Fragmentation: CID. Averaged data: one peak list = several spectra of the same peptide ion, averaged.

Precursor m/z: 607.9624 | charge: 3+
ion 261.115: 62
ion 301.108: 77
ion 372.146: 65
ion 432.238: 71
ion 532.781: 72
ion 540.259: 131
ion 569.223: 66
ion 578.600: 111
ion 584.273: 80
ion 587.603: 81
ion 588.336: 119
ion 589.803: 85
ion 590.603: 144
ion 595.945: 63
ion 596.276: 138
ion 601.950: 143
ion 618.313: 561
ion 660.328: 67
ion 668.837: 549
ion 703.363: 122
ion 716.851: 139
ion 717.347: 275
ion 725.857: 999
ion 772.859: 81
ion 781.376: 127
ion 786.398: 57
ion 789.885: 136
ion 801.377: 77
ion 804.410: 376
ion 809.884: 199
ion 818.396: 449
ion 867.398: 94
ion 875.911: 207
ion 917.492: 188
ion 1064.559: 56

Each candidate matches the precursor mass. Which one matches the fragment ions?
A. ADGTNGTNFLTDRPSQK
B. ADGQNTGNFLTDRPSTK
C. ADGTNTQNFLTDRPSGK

ADGQNTGNFLTDRPSTK, candidate B.

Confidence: secure
Fragment matches:
- 301.11: internal DGQ
- 372.15: b4
- 432.24: y4
- 532.78: y9^2
- 569.22: b6-H2O
- 584.27: y16^3
- 588.34: y5
- 589.80: y10^2
- 601.95: precursor-H2O^3
- 618.31: y11^2
- 660.33: y12-NH3^2
- 668.84: y12^2
- 703.36: y6
- 716.85: y13-H2O^2
- 717.35: y13-NH3^2
- 725.86: y13^2
- 781.38: y14-NH3^2
- 786.40: y7-H2O
- 789.89: y14^2
- 804.41: y7
- 809.88: y15-NH3^2
- 818.40: y15^2
- 867.40: y16-NH3^2
- 875.91: y16^2
- 917.49: y8
- 1064.56: y9